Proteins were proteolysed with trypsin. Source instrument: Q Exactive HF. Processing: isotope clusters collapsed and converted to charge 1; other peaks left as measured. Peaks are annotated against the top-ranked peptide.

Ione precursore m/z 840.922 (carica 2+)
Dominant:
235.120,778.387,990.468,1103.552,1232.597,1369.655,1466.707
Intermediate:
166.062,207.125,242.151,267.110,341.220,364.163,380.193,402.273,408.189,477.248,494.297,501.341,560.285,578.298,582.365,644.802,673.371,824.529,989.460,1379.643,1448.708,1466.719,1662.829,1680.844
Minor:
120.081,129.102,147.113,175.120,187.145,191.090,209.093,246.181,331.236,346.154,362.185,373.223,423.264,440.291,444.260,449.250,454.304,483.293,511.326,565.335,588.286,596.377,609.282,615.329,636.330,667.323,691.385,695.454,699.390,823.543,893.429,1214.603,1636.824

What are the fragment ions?
175.120 = y1 +R, 373.223 = y3 +PT, 444.260 = y4 +A, 615.329 = y6 +GN, 778.387 = y7 +Y, 990.468 = y9 +PD, 1103.552 = y10 +L, 1232.597 = y11 +E, 1369.655 = y12 +H, 1466.707 = y13 +P, 449.250 = b4, 578.298 = b5 +E, 691.385 = b6 +L, 1214.603 = y11-H2O, 1448.708 = y13-H2O, 560.285 = b5-H2O, 673.371 = b6-H2O, 187.145 = a2, 1680.844 = p, 207.125 = int PH-CO, 235.120 = int PH, 267.110 = int HE, 346.154 = int PHE-H2O, 362.185 = int HEL-H2O, 364.163 = int PHE, 380.193 = int HEL, 477.248 = int PHEL

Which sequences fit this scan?
LTPHELPDYGNAPTR
Est. probability: 0.99

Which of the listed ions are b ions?
b4, b5 and b6.

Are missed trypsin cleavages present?
Zero missed sites.

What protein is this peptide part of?
Secreted protein (SRIMR7_24585, A0ABY3Z5F8), residues 79 to 93.

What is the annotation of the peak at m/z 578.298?
You are looking at b5 at m/z 578.298, which corresponds to the first 5 residues (LTPHE), charge 1+.